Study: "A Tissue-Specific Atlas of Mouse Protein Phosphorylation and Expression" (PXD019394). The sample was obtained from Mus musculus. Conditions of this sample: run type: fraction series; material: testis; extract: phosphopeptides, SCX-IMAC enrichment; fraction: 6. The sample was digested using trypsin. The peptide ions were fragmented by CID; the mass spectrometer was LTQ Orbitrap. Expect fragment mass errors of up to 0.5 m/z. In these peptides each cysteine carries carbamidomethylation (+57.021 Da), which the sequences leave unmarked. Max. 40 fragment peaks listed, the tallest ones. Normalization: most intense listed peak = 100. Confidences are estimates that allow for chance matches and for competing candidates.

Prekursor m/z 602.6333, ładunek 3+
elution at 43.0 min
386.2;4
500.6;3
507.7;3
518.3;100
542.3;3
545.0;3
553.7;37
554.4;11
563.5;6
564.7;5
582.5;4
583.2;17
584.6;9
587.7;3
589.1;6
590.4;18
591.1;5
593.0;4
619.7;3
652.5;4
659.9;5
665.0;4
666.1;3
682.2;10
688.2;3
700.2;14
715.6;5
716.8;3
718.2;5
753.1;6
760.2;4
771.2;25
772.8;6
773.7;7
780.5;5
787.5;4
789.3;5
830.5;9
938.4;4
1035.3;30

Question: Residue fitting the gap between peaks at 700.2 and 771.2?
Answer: The residue mass of alanine (A) is 71.0, which matches the gap of 71.0.

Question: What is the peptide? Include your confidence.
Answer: {"EVSDGIVAPGYEEEALK": "very high"}

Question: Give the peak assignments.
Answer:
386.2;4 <b8 2+>
500.6;3 <?>
507.7;3 <?>
518.3;100 <y9 2+>
542.3;3 <?>
545.0;3 <?>
553.7;37 <y10 2+>
554.4;11 <?>
563.5;6 <?>
564.7;5 <?>
582.5;4 <?>
583.2;17 <b6-H2O>
584.6;9 <?>
587.7;3 <?>
589.1;6 <?>
590.4;18 <?>
591.1;5 <?>
593.0;4 <?>
619.7;3 <?>
652.5;4 <?>
659.9;5 <y12 2+>
665.0;4 <?>
666.1;3 <?>
682.2;10 <b7-H2O>
688.2;3 <y13 2+>
700.2;14 <b7>
715.6;5 <?>
716.8;3 <?>
718.2;5 <y6>
753.1;6 <?>
760.2;4 <?>
771.2;25 <b8>
772.8;6 <?>
773.7;7 <b15 2+>
780.5;5 <?>
787.5;4 <?>
789.3;5 <y15 2+>
830.5;9 <b16 2+>
938.4;4 <y8>
1035.3;30 <y9>

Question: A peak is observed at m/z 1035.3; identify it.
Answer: m/z 1035.3 corresponds to y9, i.e. the last 9 residues (PGYEEEALK), charge 1+.